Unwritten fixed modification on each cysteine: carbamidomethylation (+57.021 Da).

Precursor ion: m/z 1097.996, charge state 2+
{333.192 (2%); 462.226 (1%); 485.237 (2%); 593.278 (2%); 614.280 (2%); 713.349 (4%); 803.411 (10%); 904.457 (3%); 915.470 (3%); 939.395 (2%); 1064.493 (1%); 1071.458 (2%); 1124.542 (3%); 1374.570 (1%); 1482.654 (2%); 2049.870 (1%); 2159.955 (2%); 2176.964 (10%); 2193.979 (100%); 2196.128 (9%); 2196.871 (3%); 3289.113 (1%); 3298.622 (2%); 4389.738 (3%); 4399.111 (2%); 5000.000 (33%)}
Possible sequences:
- GANLEEVNDEGYTPLMEASR	90%
Elemental formula: C91H143N25O36S
Monoisotopic mass: 2193.9848 Da
Share of listed intensity explained: 17%
Fragment annotation: 803.411 -> y7+ | 713.349 -> b7+ | 904.457 -> y8+ | 1124.542 -> y10+ | 614.280 -> b6+ | 1482.654 -> y13+ | 1071.458 -> b10+ | 485.237 -> b5+ | 333.192 -> y3+ | 593.278 -> y5+ | 1374.570 -> b13-H2O+ | 462.226 -> y4+

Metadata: Taxon: Adineta vaga. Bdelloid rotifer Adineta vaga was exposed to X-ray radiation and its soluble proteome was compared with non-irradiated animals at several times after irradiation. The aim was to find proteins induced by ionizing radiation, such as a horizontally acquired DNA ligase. Sample details: material: whole animal soluble protein extract. Proteins were proteolysed with trypsin. The instrument was timsTOF Pro.